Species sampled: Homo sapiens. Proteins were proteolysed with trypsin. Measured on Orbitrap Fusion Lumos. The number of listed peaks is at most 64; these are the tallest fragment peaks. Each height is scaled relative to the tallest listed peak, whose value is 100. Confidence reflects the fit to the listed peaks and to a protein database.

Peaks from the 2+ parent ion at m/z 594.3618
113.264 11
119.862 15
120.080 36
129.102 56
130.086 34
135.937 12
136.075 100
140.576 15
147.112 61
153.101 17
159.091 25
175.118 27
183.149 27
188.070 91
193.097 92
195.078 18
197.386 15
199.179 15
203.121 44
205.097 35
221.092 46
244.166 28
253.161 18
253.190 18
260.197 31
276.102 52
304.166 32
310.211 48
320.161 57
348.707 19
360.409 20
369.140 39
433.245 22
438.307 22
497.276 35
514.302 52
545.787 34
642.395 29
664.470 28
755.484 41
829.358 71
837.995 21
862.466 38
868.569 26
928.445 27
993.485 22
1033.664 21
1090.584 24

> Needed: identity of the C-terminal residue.
W (tryptophan).

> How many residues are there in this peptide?
It contains 10 residues.

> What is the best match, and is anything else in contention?
1. GYVIIKPLVW	confident, 99%

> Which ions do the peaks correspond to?
mz,ion
205.10,y1
304.17,y2
514.30,y4
642.40,y5
755.48,y6
868.57,y7
221.09,b2
320.16,b3
433.25,b4
193.10,a2
310.21,internal PLV
438.31,internal KPLV
136.08,Imm-Y
159.09,Imm-W

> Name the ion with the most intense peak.
It is Imm-Y at m/z 136.075: the immonium ion of tyrosine.

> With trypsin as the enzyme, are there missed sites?
There are none.

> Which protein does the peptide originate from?
Serum amyloid P-component (APCS, P02743), residues 213 to 222.

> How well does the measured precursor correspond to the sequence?
The error is -2.0 ppm relative to the theoretical m/z of 594.3630.